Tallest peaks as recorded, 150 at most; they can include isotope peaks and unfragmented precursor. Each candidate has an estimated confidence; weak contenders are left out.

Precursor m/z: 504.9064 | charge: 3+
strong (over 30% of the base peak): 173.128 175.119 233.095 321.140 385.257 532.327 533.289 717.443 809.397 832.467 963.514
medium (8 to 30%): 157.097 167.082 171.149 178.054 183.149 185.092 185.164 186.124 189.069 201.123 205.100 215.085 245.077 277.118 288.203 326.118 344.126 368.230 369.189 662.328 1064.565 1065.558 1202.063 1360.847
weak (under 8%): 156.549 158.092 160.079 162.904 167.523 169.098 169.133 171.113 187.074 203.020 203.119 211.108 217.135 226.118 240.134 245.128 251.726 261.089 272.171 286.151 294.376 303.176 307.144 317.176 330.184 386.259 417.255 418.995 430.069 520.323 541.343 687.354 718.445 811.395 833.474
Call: GMEMTMDGKFPLR (confidence 0.99)
Elemental formula: C64H105N17O19S3
Theoretical neutral mass: 1511.6935 Da
Bonds covered: 9 of 12
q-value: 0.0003
Residues the ladder does not order: G1-M2, E3-M4, G8-K9
Ion assignments:
158.092 y1-NH3
175.119 y1
186.124 internal GK
189.069 b2
205.100 internal MT-CO
215.085 internal MT-H2O
217.135 internal FP-CO
233.095 internal MT
245.128 internal FP
261.089 internal ME
288.203 y2
368.230 y3-NH3
385.257 y3
386.259 y3 isotope
532.327 y4
717.443 y6
718.445 y6 isotope
832.467 y7
833.474 y7 isotope
963.514 y8
1064.565 y9

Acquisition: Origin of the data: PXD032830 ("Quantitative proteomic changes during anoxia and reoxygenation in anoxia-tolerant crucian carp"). Conditions of this sample: organism: Carassius carassius. The proteins were cleaved with trypsin. MS used: Q Exactive.